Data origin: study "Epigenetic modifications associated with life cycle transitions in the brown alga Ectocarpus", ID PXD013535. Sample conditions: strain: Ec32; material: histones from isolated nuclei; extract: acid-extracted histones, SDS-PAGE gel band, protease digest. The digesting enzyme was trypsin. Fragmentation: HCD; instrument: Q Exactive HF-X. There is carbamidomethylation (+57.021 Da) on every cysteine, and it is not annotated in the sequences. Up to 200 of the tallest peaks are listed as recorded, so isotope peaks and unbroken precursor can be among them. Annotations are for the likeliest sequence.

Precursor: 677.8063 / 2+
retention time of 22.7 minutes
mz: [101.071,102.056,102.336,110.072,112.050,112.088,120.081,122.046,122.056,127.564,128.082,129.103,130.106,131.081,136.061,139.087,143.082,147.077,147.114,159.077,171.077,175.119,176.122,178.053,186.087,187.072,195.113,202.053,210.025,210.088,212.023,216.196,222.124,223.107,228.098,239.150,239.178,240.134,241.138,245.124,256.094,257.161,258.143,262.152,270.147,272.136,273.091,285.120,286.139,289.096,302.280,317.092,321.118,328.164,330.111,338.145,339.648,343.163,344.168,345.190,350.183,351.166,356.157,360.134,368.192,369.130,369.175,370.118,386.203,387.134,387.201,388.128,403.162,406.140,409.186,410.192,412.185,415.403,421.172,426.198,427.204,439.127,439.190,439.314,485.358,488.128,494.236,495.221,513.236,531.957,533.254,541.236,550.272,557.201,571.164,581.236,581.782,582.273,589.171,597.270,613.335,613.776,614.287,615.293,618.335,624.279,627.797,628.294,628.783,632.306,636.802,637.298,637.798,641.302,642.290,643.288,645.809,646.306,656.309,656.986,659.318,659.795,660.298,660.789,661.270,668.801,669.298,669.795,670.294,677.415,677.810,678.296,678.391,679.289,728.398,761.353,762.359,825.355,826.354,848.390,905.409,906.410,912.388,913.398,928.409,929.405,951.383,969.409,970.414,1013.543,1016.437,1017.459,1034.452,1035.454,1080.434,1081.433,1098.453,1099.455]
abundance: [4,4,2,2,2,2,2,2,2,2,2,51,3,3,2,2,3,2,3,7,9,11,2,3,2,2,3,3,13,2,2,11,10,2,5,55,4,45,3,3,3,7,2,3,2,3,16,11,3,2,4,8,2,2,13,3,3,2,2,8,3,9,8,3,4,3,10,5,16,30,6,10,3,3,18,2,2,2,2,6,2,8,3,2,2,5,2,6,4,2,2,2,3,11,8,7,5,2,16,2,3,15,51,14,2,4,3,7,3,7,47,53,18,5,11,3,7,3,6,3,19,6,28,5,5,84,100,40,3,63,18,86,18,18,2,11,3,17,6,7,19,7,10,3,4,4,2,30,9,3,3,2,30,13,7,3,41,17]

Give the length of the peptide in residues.
It contains 12 residues.

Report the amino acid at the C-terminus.
Arginine [R].

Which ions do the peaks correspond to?
175.12 = y1 +R, 262.15 = y2 +S, 409.19 = y3 +M(+15.99), 581.24 = y5 +GD, 339.65 = y6^2+ +P, 825.36 = y7 +F, 912.39 = y8 +S, 969.41 = y9 +G, 1098.45 = y10 +E, 613.78 = y11^2+ +K, 257.16 = b2 +QK, 386.20 = b3 +E, 245.12 = y2-17, 345.19 = y3-64, 614.29 = y6-64, 761.35 = y7-64, 848.39 = y8-64, 905.41 = y9-64, 1034.45 = y10-64, 1080.43 = y10-18, 581.78 = y11-64^2+, 239.15 = b2-18, 240.13 = b2-17, 368.19 = b3-18, 369.18 = b3-17, 426.20 = b4-17, 513.24 = b5-17, 659.32 = b6-18, 660.30 = b6-17, 928.41 = b9-18, 929.41 = b9-17, 101.07 = a1, 645.81 = p-64^2+, 668.80 = p-18^2+, 669.30 = p-17^2+, 677.81 = p^2+, 159.08 = internal EG-28, 187.07 = internal EG, 258.14 = internal KE, 421.17 = internal EGSF, 102.06 = immonium E, 112.09 = immonium R-17, 120.08 = immonium F, 176.12 = y1 M+1, 241.14 = b2-17 M+1, 410.19 = y3 M+1, 427.20 = b4-17 M+1, 615.29 = y6-64 M+1, 646.31 = p-64^2+ M+1, 669.80 = p-17^2+ M+1, 670.29 = p-17^2+ M+2, 762.36 = y7-64 M+1, 826.35 = y7 M+1, 906.41 = y9-64 M+1, 913.40 = y8 M+1, 970.41 = y9 M+1, 1035.45 = y10-64 M+1, 1081.43 = y10-18 M+1, 1099.46 = y10 M+1

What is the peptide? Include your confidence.
QKEGSFPGDM(+15.99)SR [very high, 99%]

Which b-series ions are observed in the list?
b2 and b3.

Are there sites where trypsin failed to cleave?
Total missed: 1 (after K2).